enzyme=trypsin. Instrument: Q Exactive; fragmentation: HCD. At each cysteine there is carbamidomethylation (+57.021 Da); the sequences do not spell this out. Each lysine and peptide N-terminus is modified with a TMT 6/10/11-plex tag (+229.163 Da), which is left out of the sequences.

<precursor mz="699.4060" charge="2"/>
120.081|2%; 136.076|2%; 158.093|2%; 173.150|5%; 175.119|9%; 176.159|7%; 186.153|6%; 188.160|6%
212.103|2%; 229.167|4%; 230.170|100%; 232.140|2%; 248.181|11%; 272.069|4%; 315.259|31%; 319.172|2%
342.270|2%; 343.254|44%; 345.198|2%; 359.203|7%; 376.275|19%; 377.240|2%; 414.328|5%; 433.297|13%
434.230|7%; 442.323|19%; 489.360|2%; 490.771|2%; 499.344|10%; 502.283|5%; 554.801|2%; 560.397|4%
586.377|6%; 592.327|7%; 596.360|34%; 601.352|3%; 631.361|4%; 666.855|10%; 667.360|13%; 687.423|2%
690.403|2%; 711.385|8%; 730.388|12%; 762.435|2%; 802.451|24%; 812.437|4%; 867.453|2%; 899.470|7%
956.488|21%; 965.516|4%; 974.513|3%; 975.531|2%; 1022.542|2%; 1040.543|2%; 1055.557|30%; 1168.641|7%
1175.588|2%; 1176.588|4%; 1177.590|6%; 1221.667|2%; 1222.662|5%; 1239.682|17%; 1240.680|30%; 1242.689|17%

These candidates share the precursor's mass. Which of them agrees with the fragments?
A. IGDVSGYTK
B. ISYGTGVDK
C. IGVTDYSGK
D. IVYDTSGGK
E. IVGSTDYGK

IVGSTDYGK, candidate E. b and y ions matched: 4 for A, 4 for B, 8 for C, 8 for D and 16 for E.

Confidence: almost certain
Ion assignments: 376.275 [y1 +K]; 433.297 [y2 +G]; 596.360 [y3 +Y]; 711.385 [y4 +D]; 812.437 [y5 +T]; 899.470 [y6 +S]; 956.488 [y7 +G]; 1055.557 [y8 +V]; 343.254 [b1 +I]; 442.323 [b2 +V]; 499.344 [b3 +G]; 586.377 [b4 +S]; 687.423 [b5 +T]; 802.451 [b6 +D]; 965.516 [b7 +Y]; 1022.542 [b8 +G]; 315.259 [a1]; 414.328 [a2]; 690.403 [precursor-H2O++]; 136.076 [imm Y]; 230.170 [cleaved tag]